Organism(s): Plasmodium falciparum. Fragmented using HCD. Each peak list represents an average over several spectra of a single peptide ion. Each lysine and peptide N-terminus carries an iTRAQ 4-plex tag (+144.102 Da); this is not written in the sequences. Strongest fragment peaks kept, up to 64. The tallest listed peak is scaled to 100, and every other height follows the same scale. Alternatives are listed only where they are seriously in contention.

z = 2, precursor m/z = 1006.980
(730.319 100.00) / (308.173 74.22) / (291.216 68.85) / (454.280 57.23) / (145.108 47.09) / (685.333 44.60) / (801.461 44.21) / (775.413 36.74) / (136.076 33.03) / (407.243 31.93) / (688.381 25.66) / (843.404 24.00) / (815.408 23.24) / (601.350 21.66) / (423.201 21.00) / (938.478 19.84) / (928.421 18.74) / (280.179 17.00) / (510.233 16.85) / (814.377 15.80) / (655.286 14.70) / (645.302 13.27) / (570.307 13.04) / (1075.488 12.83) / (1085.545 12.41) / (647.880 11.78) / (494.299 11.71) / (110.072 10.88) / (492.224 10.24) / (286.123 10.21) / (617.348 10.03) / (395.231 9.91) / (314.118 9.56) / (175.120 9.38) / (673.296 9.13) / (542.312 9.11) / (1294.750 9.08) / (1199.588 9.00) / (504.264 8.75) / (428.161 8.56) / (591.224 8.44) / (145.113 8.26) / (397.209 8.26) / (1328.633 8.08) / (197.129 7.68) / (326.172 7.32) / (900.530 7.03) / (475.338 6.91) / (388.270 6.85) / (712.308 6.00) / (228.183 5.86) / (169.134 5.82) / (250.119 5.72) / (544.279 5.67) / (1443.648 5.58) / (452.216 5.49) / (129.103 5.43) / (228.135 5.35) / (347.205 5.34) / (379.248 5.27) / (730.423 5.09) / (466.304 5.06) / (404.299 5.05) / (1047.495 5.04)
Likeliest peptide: YVYDENFYSSFYK
ID confidence: 0.99
PTMs: only the fixed ones
Formula: C92[13C]6H129N17[15N]2O27
Calculated mass: 2011.9447 Da
Intensity explained: 54%
Bond coverage: 12 of 12
Order not shown by the fragments: none
Fragment ions: y1 = 291.216, y2 = 454.280, y3 = 601.350, y4 = 688.381, y5 = 775.413, y6 = 938.478, y7 = 1085.545, y8 = 1199.588, y9 = 1328.633, y10 = 1443.648, b1 = 308.173, b2 = 407.243, b3 = 570.307, b4 = 685.333, b5 = 814.377, b6 = 928.421, b7 = 1075.488, a1 = 280.179, a2 = 379.248, a3 = 542.312, a7 = 1047.495, immonium Y = 136.076, tag ion = 145.108